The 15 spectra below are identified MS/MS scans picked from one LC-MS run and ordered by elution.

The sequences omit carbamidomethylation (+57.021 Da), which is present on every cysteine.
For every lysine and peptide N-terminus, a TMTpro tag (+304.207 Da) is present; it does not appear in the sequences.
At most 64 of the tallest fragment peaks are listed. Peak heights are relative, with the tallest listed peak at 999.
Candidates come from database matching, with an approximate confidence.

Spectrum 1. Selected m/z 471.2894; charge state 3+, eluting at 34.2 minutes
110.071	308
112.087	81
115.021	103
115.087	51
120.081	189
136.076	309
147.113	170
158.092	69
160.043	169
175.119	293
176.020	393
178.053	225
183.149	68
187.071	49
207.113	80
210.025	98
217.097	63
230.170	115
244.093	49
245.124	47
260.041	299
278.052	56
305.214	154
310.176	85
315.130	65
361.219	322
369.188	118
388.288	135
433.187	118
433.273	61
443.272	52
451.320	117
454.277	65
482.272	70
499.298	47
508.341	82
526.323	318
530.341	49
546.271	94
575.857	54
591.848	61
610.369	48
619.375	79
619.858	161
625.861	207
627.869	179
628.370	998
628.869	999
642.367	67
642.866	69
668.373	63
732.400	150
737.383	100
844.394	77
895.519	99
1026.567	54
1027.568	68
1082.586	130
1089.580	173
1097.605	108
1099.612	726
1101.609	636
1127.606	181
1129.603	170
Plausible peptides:
1) QAKDVSR (90%)
Modifications: only the fixed ones | Formula: C48[13C]14H108N14[15N]4O18 | Calculated monoisotopic mass: 1410.8440 Da | Intensity explained: 14% | Bonds covered: 4 of 6 | Organism: Mus musculus
Matched peaks: 112.087 (immonium R-NH3), 158.092 (y1-NH3), 175.119 (y1), 245.124 (y2-NH3), 305.214 (intact tag), 361.219 (y3), 433.273 (b1), 526.323 (b4++), 575.857 (b5++), 610.369 (b6-H2O++), 619.375 (b6++)

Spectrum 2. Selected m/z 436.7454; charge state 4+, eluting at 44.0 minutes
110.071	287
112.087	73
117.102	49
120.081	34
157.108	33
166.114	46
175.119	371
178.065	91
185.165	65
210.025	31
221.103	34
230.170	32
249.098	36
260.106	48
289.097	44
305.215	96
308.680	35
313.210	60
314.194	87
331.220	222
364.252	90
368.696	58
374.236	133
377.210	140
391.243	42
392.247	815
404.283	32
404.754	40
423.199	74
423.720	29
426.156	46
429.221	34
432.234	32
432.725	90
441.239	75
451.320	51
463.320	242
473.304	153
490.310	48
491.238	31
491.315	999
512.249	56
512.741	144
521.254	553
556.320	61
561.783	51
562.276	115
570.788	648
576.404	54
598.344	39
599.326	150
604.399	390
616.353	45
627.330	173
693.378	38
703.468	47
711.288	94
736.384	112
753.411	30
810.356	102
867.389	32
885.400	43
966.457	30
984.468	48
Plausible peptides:
1) SVIVCQHGIDRR (99%)
Modifications: only the fixed ones | Formula: C67[13C]7H127N23[15N]2O21S | Calculated monoisotopic mass: 1742.9535 Da | Intensity explained: 85% | Bonds covered: 9 of 11 | Organism: Mus musculus
Matched peaks: 110.071 (immonium H), 112.087 (immonium R-NH3), 157.108 (y1-H2O), 166.114 (y2++), 175.119 (y1), 260.106 (int(VC)), 289.097 (int(CQ)), 305.215 (intact tag), 308.680 (y5++), 313.210 (y2-H2O), 314.194 (y2-NH3), 331.220 (y2), 364.252 (a1), 368.696 (y6-NH3++), 377.210 (y6++), 392.247 (b1), 423.199 (int(HGID)), 426.156 (int(CQH)), 429.221 (y3-NH3), 432.234 (y7-H2O++), 432.725 (y7-NH3++), 441.239 (y7++), 463.320 (a2), 473.304 (b2-H2O), 491.315 (b2), 512.249 (y8-H2O++), 512.741 (y8-NH3++), 521.254 (y8++), 561.783 (y9-H2O++), 562.276 (y9-NH3++), 570.788 (y9++), 576.404 (a3), 598.344 (y5-H2O), 599.326 (y5-NH3), 604.399 (b3), 616.353 (y5), 627.330 (y10++), 703.468 (b4), 736.384 (y6-NH3), 753.411 (y6)

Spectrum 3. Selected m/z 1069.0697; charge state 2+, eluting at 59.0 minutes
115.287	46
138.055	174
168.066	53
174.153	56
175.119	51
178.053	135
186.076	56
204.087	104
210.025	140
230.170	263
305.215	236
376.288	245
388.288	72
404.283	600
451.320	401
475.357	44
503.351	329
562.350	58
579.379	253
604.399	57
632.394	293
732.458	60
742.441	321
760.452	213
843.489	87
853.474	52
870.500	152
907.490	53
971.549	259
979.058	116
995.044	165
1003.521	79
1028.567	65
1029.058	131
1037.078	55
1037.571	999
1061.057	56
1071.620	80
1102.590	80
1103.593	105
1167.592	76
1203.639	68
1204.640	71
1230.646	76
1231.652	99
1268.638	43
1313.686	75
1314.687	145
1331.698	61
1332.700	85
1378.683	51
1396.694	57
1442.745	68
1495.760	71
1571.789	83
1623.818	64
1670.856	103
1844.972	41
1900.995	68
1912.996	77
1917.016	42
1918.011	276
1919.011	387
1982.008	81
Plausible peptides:
1) VVEQM(ox)CVTQYQK (99%)
Modifications: oxidation on M5 | Formula: C80[13C]14H155N19[15N]4O28S2 | Calculated monoisotopic mass: 2136.1204 Da | Intensity explained: 50% | Bonds covered: 10 of 11
Matched peaks: 305.215 (intact tag), 376.288 (a1), 404.283 (b1), 451.320 (y1), 475.357 (a2), 503.351 (b2), 562.350 (y2-NH3), 579.379 (y2), 604.399 (a3), 632.394 (b3), 732.458 (a4), 742.441 (y3), 760.452 (b4), 843.489 (b5-CH4SO), 853.474 (y4-NH3), 870.500 (y4), 907.490 (b5), 971.549 (y5), 1003.521 (b6-CH4SO), 1102.590 (b7-CH4SO), 1103.593 (b7-CH4SO 13C), 1203.639 (b8-CH4SO), 1204.640 (b8-CH4SO 13C), 1230.646 (y7), 1231.652 (y7 13C), 1313.686 (y8-CH4SO), 1331.698 (b9-CH4SO), 1332.700 (b9-CH4SO 13C)

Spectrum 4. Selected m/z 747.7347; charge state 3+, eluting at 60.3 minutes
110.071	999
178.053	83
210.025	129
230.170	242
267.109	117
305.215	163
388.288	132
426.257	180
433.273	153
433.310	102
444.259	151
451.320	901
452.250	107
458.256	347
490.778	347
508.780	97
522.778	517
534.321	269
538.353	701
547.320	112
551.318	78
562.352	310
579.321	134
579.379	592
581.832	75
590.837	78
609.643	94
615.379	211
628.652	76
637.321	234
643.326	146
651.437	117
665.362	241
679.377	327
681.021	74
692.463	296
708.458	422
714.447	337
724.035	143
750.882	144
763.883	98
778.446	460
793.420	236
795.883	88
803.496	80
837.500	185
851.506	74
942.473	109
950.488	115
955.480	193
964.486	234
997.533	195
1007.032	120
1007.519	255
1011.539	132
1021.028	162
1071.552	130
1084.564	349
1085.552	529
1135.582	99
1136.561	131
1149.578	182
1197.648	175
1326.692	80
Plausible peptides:
1) M(ox)VQVHELSCEGISK (99%)
Modifications: oxidation on M1 | Formula: C83[13C]14H163N21[15N]4O30S2 | Calculated monoisotopic mass: 2240.1790 Da | Intensity explained: 50% | Bonds covered: 13 of 13 | Organism: Mus musculus
Matched peaks: 110.071 (immonium H), 267.109 (int(HE)), 305.215 (intact tag), 433.310 (y1-H2O), 451.320 (y1), 452.250 (b1), 458.256 (b5++), 522.778 (b6++), 538.353 (y2), 551.318 (b2), 579.321 (b7++), 615.379 (b3-CH4SO), 651.437 (y3), 679.377 (b3), 708.458 (y4), 714.447 (b4-CH4SO), 778.446 (b4), 795.883 (b11++), 837.500 (y5), 851.506 (b5-CH4SO), 997.533 (y6), 1084.564 (y7), 1197.648 (y8), 1326.692 (y9)
Likely interfering peptide: QTMQVDEHARPQTTLEQLQK (4+, m/z 748.16): 534.321 (b2), 579.379 (y2), 665.362 (b3), 692.463 (y3), 793.420 (b4), 1007.519 (b6), 1136.561 (b7)

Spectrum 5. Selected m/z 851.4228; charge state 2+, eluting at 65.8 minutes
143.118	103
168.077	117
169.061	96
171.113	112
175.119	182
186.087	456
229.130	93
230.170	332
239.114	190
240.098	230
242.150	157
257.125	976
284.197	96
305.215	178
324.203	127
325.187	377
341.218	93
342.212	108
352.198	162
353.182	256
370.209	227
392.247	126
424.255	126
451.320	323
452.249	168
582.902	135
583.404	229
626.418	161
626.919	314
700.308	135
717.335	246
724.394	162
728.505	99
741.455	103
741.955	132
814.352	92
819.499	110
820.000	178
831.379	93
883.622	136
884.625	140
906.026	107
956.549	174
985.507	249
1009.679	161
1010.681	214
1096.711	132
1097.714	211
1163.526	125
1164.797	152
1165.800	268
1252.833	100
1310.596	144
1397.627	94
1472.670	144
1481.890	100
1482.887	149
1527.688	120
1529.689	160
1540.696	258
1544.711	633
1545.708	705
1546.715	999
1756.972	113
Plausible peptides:
1) SFGQFNPGCVER (90%)
Modifications: only the fixed ones | Formula: C68[13C]7H113N19[15N]2O22S | Calculated monoisotopic mass: 1700.8265 Da | Intensity explained: 13% | Bonds covered: 6 of 11 | Organism: Mus musculus
Matched peaks: 175.119 (y1), 305.215 (intact tag), 392.247 (b1), 700.308 (y6-NH3), 717.335 (y6), 724.394 (b4), 814.352 (y7-NH3), 831.379 (y7), 985.507 (b6), 1163.526 (y10), 1310.596 (y11)

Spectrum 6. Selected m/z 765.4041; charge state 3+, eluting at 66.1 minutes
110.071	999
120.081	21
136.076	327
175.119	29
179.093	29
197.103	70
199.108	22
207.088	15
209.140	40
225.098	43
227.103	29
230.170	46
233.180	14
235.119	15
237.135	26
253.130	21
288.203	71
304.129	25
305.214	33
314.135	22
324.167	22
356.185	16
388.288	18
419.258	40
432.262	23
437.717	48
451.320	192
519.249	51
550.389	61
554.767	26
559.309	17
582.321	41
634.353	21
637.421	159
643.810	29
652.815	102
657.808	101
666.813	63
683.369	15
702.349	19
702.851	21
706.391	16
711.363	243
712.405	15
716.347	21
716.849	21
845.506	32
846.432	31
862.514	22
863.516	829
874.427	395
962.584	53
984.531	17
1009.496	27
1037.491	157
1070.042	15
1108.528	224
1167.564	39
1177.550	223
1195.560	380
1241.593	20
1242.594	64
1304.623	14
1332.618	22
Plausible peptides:
1) NYEYYASHVPESVK (99%)
Modifications: only the fixed ones | Formula: C93[13C]14H158N20[15N]4O31 | Calculated monoisotopic mass: 2293.1876 Da | Intensity explained: 86% | Bonds covered: 12 of 13 | Organism: Mus musculus
Matched peaks: 110.071 (immonium H), 136.076 (immonium Y), 197.103 (int(SH-CO)), 199.108 (int(PE-CO)), 207.088 (int(SH-H2O)), 209.140 (int(HV-CO)), 225.098 (int(SH)), 227.103 (int(PE)), 237.135 (int(HV)), 305.214 (intact tag), 314.135 (int(PES)), 324.167 (int(SHV)), 419.258 (b1), 432.262 (y5++), 451.320 (y1), 550.389 (y2), 582.321 (b2), 637.421 (y3), 657.808 (b8-H2O++), 666.813 (b8++), 683.369 (a3), 711.363 (b3), 716.347 (b9++), 716.849 (b9++ 13C), 845.506 (y5-H2O), 846.432 (a4), 863.516 (y5), 874.427 (b4), 962.584 (y6), 1009.496 (a5), 1037.491 (b5), 1108.528 (b6), 1167.564 (a7), 1177.550 (b7-H2O), 1195.560 (b7), 1304.623 (a8), 1332.618 (b8)

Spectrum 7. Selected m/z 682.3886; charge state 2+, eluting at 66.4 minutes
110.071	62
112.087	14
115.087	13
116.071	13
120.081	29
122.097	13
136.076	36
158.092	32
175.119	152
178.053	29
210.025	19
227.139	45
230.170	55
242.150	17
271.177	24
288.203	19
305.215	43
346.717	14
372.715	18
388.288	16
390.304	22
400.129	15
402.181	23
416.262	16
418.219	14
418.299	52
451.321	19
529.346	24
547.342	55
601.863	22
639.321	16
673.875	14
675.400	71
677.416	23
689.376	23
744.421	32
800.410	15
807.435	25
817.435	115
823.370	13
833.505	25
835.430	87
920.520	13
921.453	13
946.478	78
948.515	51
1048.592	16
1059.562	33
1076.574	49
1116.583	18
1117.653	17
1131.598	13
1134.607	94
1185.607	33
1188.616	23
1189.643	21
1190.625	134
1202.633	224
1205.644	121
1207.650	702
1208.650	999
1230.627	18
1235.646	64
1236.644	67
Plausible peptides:
1) LEQCLQLR (99%)
Modifications: only the fixed ones | Formula: C52[13C]7H103N15[15N]2O17S | Calculated monoisotopic mass: 1362.7614 Da | Intensity explained: 24% | Bonds covered: 7 of 7
Matched peaks: 112.087 (immonium R-NH3), 158.092 (y1-NH3), 175.119 (y1), 271.177 (y2-NH3), 288.203 (y2), 305.215 (intact tag), 390.304 (a1), 402.181 (int(QCL)), 416.262 (y3), 418.299 (b1), 529.346 (y4), 547.342 (b2), 673.875 (parent-NH3++), 675.400 (b3), 689.376 (y5), 800.410 (y6-NH3), 807.435 (a4), 817.435 (y6), 835.430 (b4), 920.520 (a5), 946.478 (y7), 948.515 (b5), 1076.574 (b6)

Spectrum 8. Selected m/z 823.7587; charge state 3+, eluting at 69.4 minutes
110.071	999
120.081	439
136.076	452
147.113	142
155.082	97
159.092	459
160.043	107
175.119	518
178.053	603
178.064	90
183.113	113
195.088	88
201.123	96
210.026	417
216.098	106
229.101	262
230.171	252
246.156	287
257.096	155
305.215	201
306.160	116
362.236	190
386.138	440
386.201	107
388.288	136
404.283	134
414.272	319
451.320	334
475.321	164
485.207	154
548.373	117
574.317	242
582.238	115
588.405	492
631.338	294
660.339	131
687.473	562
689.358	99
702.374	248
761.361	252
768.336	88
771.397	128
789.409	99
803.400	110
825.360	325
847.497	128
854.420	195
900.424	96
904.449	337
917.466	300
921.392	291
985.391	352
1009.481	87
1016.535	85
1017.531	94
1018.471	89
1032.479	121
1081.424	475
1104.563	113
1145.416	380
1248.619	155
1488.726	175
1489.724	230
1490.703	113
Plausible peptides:
1) VALVCTGSEGSSITNSQLDAR (99%)
Modifications: only the fixed ones | Formula: C95[13C]7H174N28[15N]2O38S | Calculated monoisotopic mass: 2468.2502 Da | Intensity explained: 24% | Bonds covered: 14 of 20 | Organism: Mus musculus
Matched peaks: 175.119 (y1), 246.156 (y2), 305.215 (intact tag), 404.283 (b1), 475.321 (b2), 588.405 (b3), 687.473 (b4), 689.358 (y6), 761.361 (y15++), 803.400 (y7), 847.497 (b5), 904.449 (y8), 1017.531 (y9), 1104.563 (y10), 1248.619 (y12)

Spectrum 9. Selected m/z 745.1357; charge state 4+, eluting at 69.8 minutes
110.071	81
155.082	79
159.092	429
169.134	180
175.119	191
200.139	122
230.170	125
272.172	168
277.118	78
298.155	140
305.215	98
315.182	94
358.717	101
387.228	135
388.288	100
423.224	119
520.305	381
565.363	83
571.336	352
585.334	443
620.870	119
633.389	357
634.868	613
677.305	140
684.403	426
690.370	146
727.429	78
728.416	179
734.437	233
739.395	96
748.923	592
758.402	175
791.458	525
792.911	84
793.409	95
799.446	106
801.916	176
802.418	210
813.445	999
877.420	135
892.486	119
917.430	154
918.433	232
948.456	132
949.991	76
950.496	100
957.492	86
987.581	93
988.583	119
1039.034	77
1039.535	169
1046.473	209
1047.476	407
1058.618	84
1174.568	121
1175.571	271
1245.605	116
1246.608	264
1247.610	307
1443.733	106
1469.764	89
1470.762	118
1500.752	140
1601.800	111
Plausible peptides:
1) KYQNEEDSLGGSLATVCDINR (90%)
Modifications: only the fixed ones | Formula: C113[13C]14H207N31[15N]4O44S | Calculated monoisotopic mass: 2976.5108 Da | Intensity explained: 15% | Bonds covered: 7 of 20 | Organism: Mus musculus
Matched peaks: 175.119 (y1), 305.215 (intact tag), 677.305 (y5), 758.402 (b7++), 792.911 (b8-H2O++), 793.409 (b8-NH3++), 801.916 (b8++), 802.418 (b8++ 13C), 877.420 (y7), 918.433 (y17++), 948.456 (y8), 949.991 (b12-H2O++), 950.496 (b12-H2O++ 13C)

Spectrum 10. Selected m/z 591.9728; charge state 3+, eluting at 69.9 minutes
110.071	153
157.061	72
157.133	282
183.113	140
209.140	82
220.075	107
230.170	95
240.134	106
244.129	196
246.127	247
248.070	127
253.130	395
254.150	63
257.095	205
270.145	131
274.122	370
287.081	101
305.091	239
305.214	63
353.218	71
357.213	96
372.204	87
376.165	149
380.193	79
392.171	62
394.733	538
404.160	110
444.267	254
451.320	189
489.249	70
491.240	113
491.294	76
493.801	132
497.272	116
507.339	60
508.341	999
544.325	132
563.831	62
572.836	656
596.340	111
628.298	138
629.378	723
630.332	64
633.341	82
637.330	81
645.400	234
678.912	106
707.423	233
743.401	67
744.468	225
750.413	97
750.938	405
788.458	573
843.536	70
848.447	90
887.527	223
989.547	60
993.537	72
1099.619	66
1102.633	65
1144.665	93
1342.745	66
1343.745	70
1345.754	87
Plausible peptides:
1) WLEDANLHVCGR (90%)
Modifications: only the fixed ones | Formula: C71[13C]7H121N21[15N]2O22S | Calculated monoisotopic mass: 1772.8953 Da | Intensity explained: 6% | Bonds covered: 5 of 11 | Organism: Mus musculus
Matched peaks: 110.071 (immonium H), 305.214 (intact tag), 392.171 (y3), 491.240 (y4), 491.294 (b1), 628.298 (y5), 848.447 (b4)

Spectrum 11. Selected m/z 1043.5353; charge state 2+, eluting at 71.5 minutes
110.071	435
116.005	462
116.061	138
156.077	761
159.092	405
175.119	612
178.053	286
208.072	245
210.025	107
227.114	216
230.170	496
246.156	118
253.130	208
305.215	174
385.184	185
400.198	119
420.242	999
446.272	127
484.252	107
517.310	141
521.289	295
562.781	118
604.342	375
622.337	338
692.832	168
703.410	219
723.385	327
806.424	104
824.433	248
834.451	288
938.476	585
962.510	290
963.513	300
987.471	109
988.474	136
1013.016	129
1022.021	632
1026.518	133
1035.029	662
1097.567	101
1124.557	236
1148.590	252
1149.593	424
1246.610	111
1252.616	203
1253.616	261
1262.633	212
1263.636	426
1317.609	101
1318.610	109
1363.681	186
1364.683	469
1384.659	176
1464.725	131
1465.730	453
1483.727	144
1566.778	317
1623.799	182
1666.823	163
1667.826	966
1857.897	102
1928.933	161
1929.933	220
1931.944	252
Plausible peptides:
1) DTTTTNWQMVSATVAR (99%)
Modifications: only the fixed ones | Formula: C82[13C]7H145N23[15N]2O30S | Calculated monoisotopic mass: 2085.0485 Da | Intensity explained: 45% | Bonds covered: 14 of 15 | Organism: Mus musculus
Matched peaks: 159.092 (immonium W), 175.119 (y1), 246.156 (y2), 305.215 (intact tag), 420.242 (b1), 446.272 (y4), 517.310 (y5), 521.289 (b2), 604.342 (y6), 622.337 (b3), 703.410 (y7), 723.385 (b4), 806.424 (b5-H2O), 824.433 (b5), 834.451 (y8), 938.476 (b6), 962.510 (y9), 963.513 (y9 13C), 1035.029 (parent-NH3++), 1124.557 (b7), 1148.590 (y10), 1252.616 (b8), 1253.616 (b8 13C), 1262.633 (y11), 1363.681 (y12), 1464.725 (y13), 1666.823 (y15)

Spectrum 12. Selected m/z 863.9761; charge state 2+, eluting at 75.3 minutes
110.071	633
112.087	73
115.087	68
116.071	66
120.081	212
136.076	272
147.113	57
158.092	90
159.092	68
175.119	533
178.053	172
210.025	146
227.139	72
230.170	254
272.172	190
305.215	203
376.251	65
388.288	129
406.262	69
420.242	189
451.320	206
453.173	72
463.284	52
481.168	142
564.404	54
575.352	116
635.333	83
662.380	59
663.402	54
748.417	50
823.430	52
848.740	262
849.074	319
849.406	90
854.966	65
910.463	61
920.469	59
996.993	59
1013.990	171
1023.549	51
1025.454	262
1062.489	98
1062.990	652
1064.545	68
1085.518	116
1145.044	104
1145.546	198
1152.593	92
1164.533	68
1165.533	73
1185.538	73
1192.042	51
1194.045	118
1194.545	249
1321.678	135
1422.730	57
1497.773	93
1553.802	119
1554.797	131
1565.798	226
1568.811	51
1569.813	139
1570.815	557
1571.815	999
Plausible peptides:
1) TGSLCSLEVSITR (90%)
Modifications: only the fixed ones | Formula: C66[13C]7H128N18[15N]2O25S | Calculated monoisotopic mass: 1725.9256 Da | Intensity explained: 17% | Bonds covered: 8 of 12 | Organism: Mus musculus
Matched peaks: 112.087 (immonium R-NH3), 158.092 (y1-NH3), 175.119 (y1), 305.215 (intact tag), 406.262 (b1), 463.284 (b2), 575.352 (y5), 663.402 (b4), 823.430 (b5), 854.966 (parent-H2O++), 910.463 (b6), 1023.549 (b7), 1064.545 (y9), 1152.593 (b8), 1321.678 (y12)

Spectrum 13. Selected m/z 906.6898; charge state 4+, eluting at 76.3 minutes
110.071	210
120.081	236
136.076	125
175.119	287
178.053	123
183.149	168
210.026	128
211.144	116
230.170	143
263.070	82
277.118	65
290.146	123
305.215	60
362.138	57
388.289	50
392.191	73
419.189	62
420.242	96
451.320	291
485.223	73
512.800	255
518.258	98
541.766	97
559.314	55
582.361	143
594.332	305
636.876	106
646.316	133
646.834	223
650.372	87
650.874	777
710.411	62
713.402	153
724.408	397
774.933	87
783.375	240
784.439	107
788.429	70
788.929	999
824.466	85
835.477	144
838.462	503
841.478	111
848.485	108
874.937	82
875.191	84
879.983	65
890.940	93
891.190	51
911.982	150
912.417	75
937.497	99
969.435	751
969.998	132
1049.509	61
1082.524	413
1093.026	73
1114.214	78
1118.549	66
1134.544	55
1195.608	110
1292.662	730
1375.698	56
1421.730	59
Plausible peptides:
1) DGKDYIFEVM(ox)DCSM(ox)PLIGEHQVEDR (99%)
Modifications: oxidation on M10 and oxidation on M14 | Formula: C143[13C]14H245N35[15N]4O52S3 | Calculated monoisotopic mass: 3622.7239 Da | Intensity explained: 74% | Bonds covered: 21 of 24 | Organism: Mus musculus
Matched peaks: 110.071 (immonium H), 120.081 (immonium F), 136.076 (immonium Y), 175.119 (y1), 183.149 (int(PL-CO)), 211.144 (int(PL)), 263.070 (int(M(ox)D)), 277.118 (int(FE)), 290.146 (y2), 305.215 (intact tag), 362.138 (int(VM(ox)D)), 392.191 (y6++), 419.189 (y3), 420.242 (b1), 485.223 (y8++), 512.800 (b4++), 518.258 (y4), 541.766 (y9++), 594.332 (b5++), 646.316 (y5), 646.834 (y11++), 650.874 (b6++), 724.408 (b7++), 783.375 (y6), 788.929 (b8++), 838.462 (b9++), 911.982 (b10++), 912.417 (y7), 969.435 (y8), 1049.509 (b12++), 1082.524 (y9), 1093.026 (b13++), 1195.608 (y10), 1292.662 (y11), 1375.698 (y12-CH4SO)

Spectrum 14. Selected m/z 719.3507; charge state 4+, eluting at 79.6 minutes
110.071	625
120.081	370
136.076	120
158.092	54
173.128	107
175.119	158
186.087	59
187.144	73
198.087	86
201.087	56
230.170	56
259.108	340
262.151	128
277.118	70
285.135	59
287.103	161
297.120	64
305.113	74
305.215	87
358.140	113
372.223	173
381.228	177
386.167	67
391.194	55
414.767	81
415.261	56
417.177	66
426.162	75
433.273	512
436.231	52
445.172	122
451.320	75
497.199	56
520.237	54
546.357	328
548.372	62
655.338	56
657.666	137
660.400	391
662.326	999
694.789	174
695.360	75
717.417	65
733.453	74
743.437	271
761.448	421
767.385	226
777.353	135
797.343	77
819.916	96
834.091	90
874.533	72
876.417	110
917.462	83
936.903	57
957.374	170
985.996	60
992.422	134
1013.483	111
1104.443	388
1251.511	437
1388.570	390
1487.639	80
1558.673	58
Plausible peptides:
1) QLNTIQNAEAVHFFCNYEESR (99%)
Modifications: only the fixed ones | Formula: C119[13C]7H189N33[15N]2O40S | Calculated monoisotopic mass: 2873.3727 Da | Intensity explained: 57% | Bonds covered: 17 of 20 | Organism: Mus musculus
Matched peaks: 110.071 (immonium H), 120.081 (immonium F), 136.076 (immonium Y), 158.092 (y1-NH3), 175.119 (y1), 186.087 (int(NA)), 201.087 (int(AE)), 262.151 (y2), 285.135 (int(HF)), 305.215 (intact tag), 386.167 (int(NAEA)), 391.194 (y3), 433.273 (b1), 520.237 (y4), 546.357 (b2), 660.400 (b3), 694.789 (y10++), 733.453 (a4), 743.437 (b4-H2O), 761.448 (b4), 797.343 (y6), 874.533 (b5), 936.903 (y15++), 957.374 (y7), 992.422 (y16-NH3++), 1104.443 (y8), 1251.511 (y9), 1388.570 (y10), 1487.639 (y11), 1558.673 (y12)

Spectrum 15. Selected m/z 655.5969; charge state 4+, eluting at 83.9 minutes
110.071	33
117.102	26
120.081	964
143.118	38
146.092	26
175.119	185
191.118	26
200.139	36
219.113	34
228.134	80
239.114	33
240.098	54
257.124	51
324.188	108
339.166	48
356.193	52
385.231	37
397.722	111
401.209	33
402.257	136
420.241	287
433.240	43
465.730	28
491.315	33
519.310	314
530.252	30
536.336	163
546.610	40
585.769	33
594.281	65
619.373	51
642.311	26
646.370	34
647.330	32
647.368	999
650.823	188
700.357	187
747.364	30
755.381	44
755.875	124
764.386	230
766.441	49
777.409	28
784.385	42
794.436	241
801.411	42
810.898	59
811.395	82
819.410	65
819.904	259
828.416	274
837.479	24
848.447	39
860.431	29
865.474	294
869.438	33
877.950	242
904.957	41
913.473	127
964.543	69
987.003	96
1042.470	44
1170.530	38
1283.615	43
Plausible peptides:
1) DVQFAVQQVLQEEHFDARR (99%)
Modifications: only the fixed ones | Formula: C109[13C]7H180N32[15N]2O35 | Calculated monoisotopic mass: 2618.3526 Da | Intensity explained: 87% | Bonds covered: 15 of 18 | Organism: Mus musculus
Matched peaks: 110.071 (immonium H), 120.081 (immonium F), 175.119 (y1), 191.118 (int(FA-CO)), 200.139 (int(VQ-CO)), 219.113 (int(FA)), 228.134 (int(VQ)), 257.124 (int(QQ)), 356.193 (int(VQQ)), 385.231 (y3-NH3), 401.209 (y6++), 402.257 (y3), 420.241 (b1), 465.730 (y7++), 491.315 (a2), 519.310 (b2), 530.252 (y8++), 585.769 (y9-NH3++), 594.281 (y9++), 619.373 (a3), 642.311 (y10-NH3++), 647.330 (y5-NH3), 647.368 (b3), 650.823 (y10++), 700.357 (y11++), 755.381 (y12-H2O++), 755.875 (y12-NH3++), 764.386 (y12++), 766.441 (a4), 777.409 (b4-NH3), 784.385 (y6-NH3), 794.436 (b4), 801.411 (y6), 819.410 (y13-H2O++), 819.904 (y13-NH3++), 828.416 (y13++), 837.479 (a5), 848.447 (b5-NH3), 865.474 (b5), 869.438 (y14-NH3++), 877.950 (y14++), 904.957 (y15-NH3++), 913.473 (y15++), 964.543 (b6), 987.003 (y16++), 1042.470 (y8-NH3), 1170.530 (y9-NH3), 1283.615 (y10-NH3)

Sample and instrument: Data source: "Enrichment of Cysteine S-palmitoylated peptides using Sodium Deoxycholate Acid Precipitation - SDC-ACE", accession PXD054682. Organisms in this study: Acyrthosiphon pisum and Mus musculus. Recorded for this sample: material: tissue membrane protein fraction (pooled TMT mix of six tissues); tmt channels: kidney, heart, brain, liver, brown adipose tissue, white adipose tissue (2 replicates each), tissue mixture; extract: SDC-ACE enriched de-palmitoylated peptides; method: TMTpro labelling, high pH RP fractionation, Orbitrap Exploris 480, HCD; fraction: high pH fraction 04. Proteins were digested with trypsin. Note that fragmentation was by HCD.